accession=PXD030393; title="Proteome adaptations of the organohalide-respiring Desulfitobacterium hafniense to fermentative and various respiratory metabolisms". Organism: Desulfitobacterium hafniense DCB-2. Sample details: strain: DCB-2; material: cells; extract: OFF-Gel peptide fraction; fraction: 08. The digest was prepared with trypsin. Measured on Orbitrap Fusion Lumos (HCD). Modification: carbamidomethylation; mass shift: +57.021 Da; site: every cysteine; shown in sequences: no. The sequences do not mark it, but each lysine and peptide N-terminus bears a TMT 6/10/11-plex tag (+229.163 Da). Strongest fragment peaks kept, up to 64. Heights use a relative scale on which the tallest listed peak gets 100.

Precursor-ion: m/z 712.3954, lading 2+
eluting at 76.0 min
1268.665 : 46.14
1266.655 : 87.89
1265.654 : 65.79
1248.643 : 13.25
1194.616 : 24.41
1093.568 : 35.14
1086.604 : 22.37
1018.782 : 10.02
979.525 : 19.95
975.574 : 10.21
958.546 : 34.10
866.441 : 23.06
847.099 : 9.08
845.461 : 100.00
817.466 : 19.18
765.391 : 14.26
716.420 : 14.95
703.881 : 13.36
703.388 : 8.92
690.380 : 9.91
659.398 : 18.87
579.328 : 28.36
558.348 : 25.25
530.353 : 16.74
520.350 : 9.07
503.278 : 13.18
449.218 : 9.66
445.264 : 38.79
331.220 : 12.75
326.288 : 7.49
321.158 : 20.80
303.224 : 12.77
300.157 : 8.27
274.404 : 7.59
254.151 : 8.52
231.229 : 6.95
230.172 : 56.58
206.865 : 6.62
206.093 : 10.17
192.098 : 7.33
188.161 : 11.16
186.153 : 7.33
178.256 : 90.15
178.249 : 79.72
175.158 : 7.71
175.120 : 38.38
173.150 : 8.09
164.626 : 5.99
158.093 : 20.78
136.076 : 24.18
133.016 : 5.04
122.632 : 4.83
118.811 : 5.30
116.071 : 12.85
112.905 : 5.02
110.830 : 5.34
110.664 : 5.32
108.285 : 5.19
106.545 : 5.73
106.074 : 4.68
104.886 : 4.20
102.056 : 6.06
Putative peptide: TNLTGELQYR (confident, 99%)
Modifications: only the fixed ones; Theoretical neutral mass: 1422.7670 Da; Precursor mass error: +6.5 ppm; Share of listed intensity explained: 51%; Bonds covered: 9 of 9; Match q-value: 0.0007; Protein: Filamentation induced by cAMP protein Fic (Dhaf_4488, B8FWJ1); Position in protein: 10-19; Measured neutral mass: 1422.776 Da
Explained peaks: {"Imm-E": 102.056, "Imm-Y": 136.076, "y1-NH3": 158.093, "y1": 175.120, "cleaved tag": 230.172, "internal GEL": 300.157, "a1": 303.224, "y2-NH3": 321.158, "b1": 331.220, "b2": 445.264, "y3-NH3": 449.218, "a3": 530.353, "b3": 558.348, "y4": 579.328, "b4": 659.398, "prec-H2O²⁺": 703.388, "prec-NH3²⁺": 703.881, "b5": 716.420, "y6": 765.391, "a6": 817.466, "b6": 845.461, "y7": 866.441, "b7": 958.546, "y8": 979.525, "b8": 1086.604, "y9": 1093.568}